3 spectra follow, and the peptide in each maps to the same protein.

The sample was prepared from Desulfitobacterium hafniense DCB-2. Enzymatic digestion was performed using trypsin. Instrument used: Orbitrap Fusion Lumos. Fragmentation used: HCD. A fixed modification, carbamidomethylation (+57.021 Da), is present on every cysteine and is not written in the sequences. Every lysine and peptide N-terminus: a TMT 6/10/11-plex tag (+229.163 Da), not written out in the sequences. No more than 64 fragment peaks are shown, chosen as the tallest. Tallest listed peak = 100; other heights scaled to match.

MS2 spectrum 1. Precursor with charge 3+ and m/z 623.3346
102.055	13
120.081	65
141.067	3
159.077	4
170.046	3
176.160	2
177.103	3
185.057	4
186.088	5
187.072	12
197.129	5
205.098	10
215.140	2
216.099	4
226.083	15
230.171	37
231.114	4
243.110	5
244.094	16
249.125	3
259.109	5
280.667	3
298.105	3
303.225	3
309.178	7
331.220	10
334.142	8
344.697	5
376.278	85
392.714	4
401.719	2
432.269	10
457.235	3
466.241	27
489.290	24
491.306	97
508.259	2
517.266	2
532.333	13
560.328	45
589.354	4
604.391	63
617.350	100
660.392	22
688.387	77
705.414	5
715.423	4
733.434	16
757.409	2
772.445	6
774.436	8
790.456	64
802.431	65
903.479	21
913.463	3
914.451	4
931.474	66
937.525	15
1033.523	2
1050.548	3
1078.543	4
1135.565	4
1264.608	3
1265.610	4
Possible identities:
#1 TTGAGANEFGELDK	confident, 99%
Marked peaks:
  376.278 y1
  491.306 y2
  604.391 y3
  733.434 y4
  790.456 y5
  937.525 y6
  331.220 b1
  432.269 b2
  489.290 b3
  560.328 b4
  617.350 b5
  688.387 b6
  802.431 b7
  931.474 b8
  1078.543 b9
  1135.565 b10
  1264.608 b11
  715.423 y4-H2O
  772.445 y5-H2O
  913.463 b8-H2O
  914.451 b8-NH3
  303.225 a1
  532.333 a4
  589.354 a5
  660.392 a6
  774.436 a7
  903.479 a8
  1050.548 a9
  141.067 int TG-H2O
  159.077 int TG
  177.103 int FG-CO
  186.088 int AN
  187.072 int GE
  205.098 int FG
  216.099 int NE-CO
  226.083 int NE-H2O
  243.110 int GAN
  244.094 int NE
  334.142 int EFG
  102.055 imm(E)
  120.081 imm(F)
  230.171 tag ion
  1265.610 b11 isotope

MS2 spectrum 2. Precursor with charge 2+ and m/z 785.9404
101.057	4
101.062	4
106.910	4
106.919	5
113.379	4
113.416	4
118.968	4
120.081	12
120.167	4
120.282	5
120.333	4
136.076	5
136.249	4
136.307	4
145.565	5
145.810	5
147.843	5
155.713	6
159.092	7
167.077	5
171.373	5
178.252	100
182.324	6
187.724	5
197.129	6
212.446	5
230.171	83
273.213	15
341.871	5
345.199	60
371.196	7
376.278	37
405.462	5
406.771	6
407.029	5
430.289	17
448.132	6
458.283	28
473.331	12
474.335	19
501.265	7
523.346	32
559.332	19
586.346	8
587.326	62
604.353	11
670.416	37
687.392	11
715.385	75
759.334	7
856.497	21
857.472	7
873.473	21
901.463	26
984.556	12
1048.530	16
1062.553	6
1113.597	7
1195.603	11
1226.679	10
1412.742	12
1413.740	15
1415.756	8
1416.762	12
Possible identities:
#1 DLEQWFFK	confident, 99%
Marked peaks:
  376.278 y1
  523.346 y2
  670.416 y3
  856.497 y4
  984.556 y5
  1113.597 y6
  1226.679 y7
  345.199 b1
  458.283 b2
  587.326 b3
  715.385 b4
  901.463 b5
  1048.530 b6
  1195.603 b7
  430.289 a2
  559.332 a3
  687.392 a4
  873.473 a5
  371.196 int LEQ
  120.081 imm(F)
  159.092 imm(W)
  230.171 tag ion

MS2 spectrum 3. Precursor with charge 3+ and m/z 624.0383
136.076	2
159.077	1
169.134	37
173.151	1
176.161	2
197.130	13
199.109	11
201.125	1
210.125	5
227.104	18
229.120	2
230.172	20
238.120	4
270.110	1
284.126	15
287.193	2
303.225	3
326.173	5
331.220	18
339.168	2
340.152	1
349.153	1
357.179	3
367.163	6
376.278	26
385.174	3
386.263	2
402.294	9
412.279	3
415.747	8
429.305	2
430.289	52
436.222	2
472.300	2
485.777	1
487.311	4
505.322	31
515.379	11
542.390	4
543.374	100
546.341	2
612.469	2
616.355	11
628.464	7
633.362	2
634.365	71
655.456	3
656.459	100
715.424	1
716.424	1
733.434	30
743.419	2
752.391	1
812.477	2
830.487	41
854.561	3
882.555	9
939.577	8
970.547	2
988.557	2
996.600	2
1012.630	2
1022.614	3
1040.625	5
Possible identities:
#1 TVILPEGTPVEEK	confident, 99%
Marked peaks:
  376.278 y1
  505.322 y2
  634.365 y3
  733.434 y4
  830.487 y5
  415.747 y5(2+)
  988.557 y7
  331.220 b1
  430.289 b2
  543.374 b3
  656.459 b4
  882.555 b6
  939.577 b7
  1040.625 b8
  487.311 y2-H2O
  616.355 y3-H2O
  715.424 y4-H2O
  812.477 y5-H2O
  970.547 y7-H2O
  485.777 y7-H2O(2+)
  412.279 b2-H2O
  1022.614 b8-H2O
  303.225 a1
  402.294 a2
  515.379 a3
  628.464 a4
  854.561 a6
  1012.630 a8
  159.077 int GT
  169.134 int PV-CO
  197.130 int PV
  199.109 int TP
  201.125 int VE-CO
  227.104 int PE
  229.120 int VE
  284.126 int PEG
  326.173 int PVE
  385.174 int PEGT
  230.172 tag ion

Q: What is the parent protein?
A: Leucine--tRNA ligase (leuS, B8FUR3).

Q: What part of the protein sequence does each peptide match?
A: DLEQWFFK (187-194), TVILPEGTPVEEK (361-373), TTGAGANEFGELDK (650-663).

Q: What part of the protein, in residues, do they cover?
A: The peptides include 35 of the 827 residues of the protein (4%).